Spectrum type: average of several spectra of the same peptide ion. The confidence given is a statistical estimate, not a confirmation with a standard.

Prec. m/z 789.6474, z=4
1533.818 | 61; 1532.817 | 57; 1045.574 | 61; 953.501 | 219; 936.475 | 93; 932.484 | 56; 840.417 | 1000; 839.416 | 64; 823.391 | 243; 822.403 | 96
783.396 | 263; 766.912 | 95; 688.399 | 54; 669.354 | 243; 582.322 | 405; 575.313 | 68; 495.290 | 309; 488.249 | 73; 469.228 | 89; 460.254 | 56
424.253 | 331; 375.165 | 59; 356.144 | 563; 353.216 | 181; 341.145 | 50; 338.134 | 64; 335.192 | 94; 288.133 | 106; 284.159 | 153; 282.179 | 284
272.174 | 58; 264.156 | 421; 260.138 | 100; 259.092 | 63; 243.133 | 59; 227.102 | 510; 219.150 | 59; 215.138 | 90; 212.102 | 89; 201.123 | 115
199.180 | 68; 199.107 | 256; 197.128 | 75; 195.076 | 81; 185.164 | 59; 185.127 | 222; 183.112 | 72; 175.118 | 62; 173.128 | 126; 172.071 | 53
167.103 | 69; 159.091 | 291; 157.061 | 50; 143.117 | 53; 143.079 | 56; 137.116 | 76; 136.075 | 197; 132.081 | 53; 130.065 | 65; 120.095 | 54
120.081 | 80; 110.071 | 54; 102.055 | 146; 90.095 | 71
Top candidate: none found

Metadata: Sample origin: Escherichia coli. Tandem mass spectra were obtained by HCD.